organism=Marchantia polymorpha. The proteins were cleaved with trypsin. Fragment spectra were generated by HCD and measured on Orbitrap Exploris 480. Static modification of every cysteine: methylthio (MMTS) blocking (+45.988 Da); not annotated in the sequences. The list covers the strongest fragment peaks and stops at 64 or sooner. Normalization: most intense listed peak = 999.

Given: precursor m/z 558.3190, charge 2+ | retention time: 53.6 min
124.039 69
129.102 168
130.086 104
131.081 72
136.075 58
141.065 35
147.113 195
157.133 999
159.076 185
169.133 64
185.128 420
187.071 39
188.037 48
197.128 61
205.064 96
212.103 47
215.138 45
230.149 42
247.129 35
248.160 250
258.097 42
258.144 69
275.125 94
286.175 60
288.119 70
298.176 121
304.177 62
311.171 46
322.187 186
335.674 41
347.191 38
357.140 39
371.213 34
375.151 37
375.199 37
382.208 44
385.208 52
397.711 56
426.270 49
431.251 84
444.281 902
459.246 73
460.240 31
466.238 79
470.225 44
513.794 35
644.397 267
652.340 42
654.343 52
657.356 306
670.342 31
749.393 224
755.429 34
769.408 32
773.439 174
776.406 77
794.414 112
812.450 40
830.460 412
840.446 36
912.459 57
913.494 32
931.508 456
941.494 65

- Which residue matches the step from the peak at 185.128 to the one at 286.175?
  For a gap of 101.047, the match is threonine (T), with residue mass 101.048.

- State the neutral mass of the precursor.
  (m/z − 1.00728) × 2 = 1114.623 Da.

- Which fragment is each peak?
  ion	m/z
y1-H2O	129.10
y1-NH3	130.09
int TG-CO	131.08
int TG-H2O	141.07
y1	147.11
a2	157.13
int TG	159.08
int PV-CO	169.13
b2	185.13
int GE	187.07
int PV	197.13
int LT	215.14
y2-H2O	230.15
y2	248.16
b3	286.18
int TGE	288.12
int SLP	298.18
int TGES	375.15
y4-H2O	426.27
y4	444.28
y10-H2O(2+)	513.79
y6	644.40
b7-H2O	654.34
y7-H2O	755.43
b8	769.41
y7	773.44
y8-H2O	812.45
y8	830.46
y9-H2O	913.49
y9	931.51

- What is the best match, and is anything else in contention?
  ALTGESLPVTK - 99%

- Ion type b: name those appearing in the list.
  b2, b3 and b8.